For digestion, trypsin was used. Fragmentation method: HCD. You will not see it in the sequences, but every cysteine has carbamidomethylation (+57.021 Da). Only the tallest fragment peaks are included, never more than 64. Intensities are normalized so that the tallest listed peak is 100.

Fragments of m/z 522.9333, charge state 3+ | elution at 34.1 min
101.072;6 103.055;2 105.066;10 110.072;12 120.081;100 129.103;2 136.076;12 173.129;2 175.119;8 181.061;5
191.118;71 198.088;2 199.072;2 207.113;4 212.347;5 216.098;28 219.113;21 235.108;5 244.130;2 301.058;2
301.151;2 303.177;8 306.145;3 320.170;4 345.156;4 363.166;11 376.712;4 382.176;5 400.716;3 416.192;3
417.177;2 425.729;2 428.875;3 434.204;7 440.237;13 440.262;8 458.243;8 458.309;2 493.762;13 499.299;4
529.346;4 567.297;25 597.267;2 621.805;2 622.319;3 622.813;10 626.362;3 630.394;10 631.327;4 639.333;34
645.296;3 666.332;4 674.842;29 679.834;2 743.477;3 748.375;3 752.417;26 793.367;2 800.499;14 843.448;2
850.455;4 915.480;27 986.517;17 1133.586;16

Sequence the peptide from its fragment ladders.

The precursor m/z of 522.9333 at charge 3+ translates to a neutral mass of 1565.778 Da.

y series, read from the C-terminus, beginning at water plus a proton (19.018):
y1 175.119: +156.101 = R
y2 303.177: +128.058 = Q
y3 440.237: +137.060 = H
y5 639.333: +199.096 = a gap, perhaps A + Q
y6 752.417: +113.084 = L/I
y7 915.480: +163.063 = Y
y8 986.517: +71.037 = A
y9 1133.586: +147.069 = F
Intact peptide (MH+) less the final y ion: 433.20 = an open gap

Series: b; read from: N-terminus; start: a proton (1.007):
b2 219.113: +218.106 = a gap, perhaps A + F
b3 306.145: +87.032 = S
b4 434.204: +128.059 = Q

What the steps support is (218.106 Da)SQFAYL(199.096 Da)HQR; they leave the rest open. L = Leu or Ile.

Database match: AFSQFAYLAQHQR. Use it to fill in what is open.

218.106 = AF (calculated 218.106)
199.096 = AQ (calculated 199.096)
The whole peptide comes to 1565.774 Da, against 1565.778 measured.

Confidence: 0.99
Interpreted peaks: 120.081 = imm. F | 191.118 = a2 | 639.333 = y5 | 674.842 = y11(2+) | 216.098 = internal-SQ | 915.480 = y7 | 752.417 = y6 | 567.297 = y9(2+) | 219.113 = b2 | 986.517 = y8 | 1133.586 = y9 | 440.237 = y3 | 493.762 = y8(2+) | 136.076 = imm. Y | 110.072 = imm. H | 363.166 = internal-FSQ | 622.813 = y10-NH3(2+) | 458.243 = y7(2+) | 175.119 = y1 | 303.177 = y2 | 434.204 = b4 | 101.072 = imm. Q | 382.176 = internal-FAY | 235.108 = internal-FS | 631.327 = y10(2+) | 345.156 = internal-FSQ-H2O | 666.332 = y11-NH3(2+) | 320.170 = y5(2+) | 376.712 = y6(2+) | 207.113 = internal-FS-CO | 306.145 = b3 | 416.192 = b4-H2O | 748.375 = y12(2+) | 417.177 = b4-NH3 | 198.088 = internal-SQ-H2O